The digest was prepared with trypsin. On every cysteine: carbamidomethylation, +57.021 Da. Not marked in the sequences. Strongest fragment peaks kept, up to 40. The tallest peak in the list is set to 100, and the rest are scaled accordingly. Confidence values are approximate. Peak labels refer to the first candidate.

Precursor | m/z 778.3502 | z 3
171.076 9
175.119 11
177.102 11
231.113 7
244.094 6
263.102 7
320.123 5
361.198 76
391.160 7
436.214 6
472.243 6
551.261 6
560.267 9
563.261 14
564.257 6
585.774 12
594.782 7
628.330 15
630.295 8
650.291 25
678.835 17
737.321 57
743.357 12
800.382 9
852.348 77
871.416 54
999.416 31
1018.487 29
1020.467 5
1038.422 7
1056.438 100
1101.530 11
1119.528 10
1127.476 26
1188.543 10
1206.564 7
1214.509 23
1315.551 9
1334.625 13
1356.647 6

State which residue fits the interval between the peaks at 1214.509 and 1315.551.
They sit 101.042 apart, and that matches threonine (T) (residue mass 101.048).

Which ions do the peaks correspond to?
175.12 [y1 +R], 361.20 [y2 +W], 563.26 [y4 +SD], 650.29 [y5 +S], 737.32 [y6 +S], 852.35 [y7 +D], 999.42 [y8 +F], 1056.44 [y9 +G], 1127.48 [y10 +A], 1214.51 [y11 +S], 1315.55 [y12 +T], 472.24 [b4], 628.33 [b6 +GV], 743.36 [b7 +D], 800.38 [b8 +G], 871.42 [b9 +A], 436.21 [b9++], 1018.49 [b10 +F], 1119.53 [b11 +T], 560.27 [b11++], 1206.56 [b12 +S], 1334.63 [b14 +AG], 1038.42 [y9-H2O], 171.08 [b3-H2O++], 1101.53 [b11-H2O], 551.26 [b11-H2O++], 1188.54 [b12-H2O], 594.78 [b12-H2O++], 630.30 [b13-H2O++], 244.09 [DGA internal], 263.10 [FD internal], 320.12 [GFD internal], 391.16 [DGAF internal]

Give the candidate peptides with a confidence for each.
KDDLGVDGAFTSAGFDSSSDWR
Estimated confidence: 99%

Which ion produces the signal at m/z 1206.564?
Peak at m/z 1206.564, assigned b12: the first 12 residues (KDDLGVDGAFTS), charge 1+.